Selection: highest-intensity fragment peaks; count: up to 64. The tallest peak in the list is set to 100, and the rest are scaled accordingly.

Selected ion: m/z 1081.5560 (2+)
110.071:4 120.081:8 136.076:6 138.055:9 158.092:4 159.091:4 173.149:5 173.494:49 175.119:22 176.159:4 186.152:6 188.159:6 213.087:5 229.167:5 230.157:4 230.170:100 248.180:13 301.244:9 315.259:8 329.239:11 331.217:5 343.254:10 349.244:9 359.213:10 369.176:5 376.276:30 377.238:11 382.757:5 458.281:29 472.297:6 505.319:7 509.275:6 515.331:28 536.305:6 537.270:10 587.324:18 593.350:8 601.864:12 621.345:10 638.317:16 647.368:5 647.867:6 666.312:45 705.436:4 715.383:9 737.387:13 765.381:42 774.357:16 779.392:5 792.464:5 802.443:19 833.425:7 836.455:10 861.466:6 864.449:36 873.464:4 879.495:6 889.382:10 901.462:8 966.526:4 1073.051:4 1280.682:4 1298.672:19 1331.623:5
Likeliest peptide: [TMT6plex]-FC[Carbamidomethyl]EVVPGLNDTADNLLR - 0.99
Mods: a TMT 6/10/11-plex tag on the N-terminus and carbamidomethylation on C2
Monoisotopic mass: 2161.1040 Da
Precursor error: -3.0 ppm
Intensity explained: 49%
Bonds covered: 8 of 16
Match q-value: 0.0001
Source protein: Inositol-3-phosphate synthase 1 (ISYNA1, A0A0B8RVT0)
Position in protein: 234-250
Fragment ions: 120.081 is Imm-F, 158.092 is y1-NH3, 175.119 is y1, 230.170 is intact tag, 349.244 is a1, 377.238 is b1, 509.275 is a2, 515.331 is y4, 537.270 is b2, 638.317 is a3, 666.312 is b3, 737.387 is a4, 765.381 is b4, 802.443 is y7, 836.455 is a5, 864.449 is b5, 1073.051 is precursor-NH3 2+, 1298.672 is y12
Further peaks fit a co-eluting peptide: [TMT6plex]-VEYPDLTIDDSYWYR, charge 2, m/z 1082.53; its peaks: 458.281 is b2, 621.345 is b3, 774.357 is y5, 833.425 is b5, 889.382 is y6, 1331.623 is y10

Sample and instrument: Origin (species): Sus scrofa domesticus. Recorded for this sample: strain: Large White; material: myocardial tissue. Protease: trypsin. Acquisition details: instrument Orbitrap Fusion, fragmentation HCD.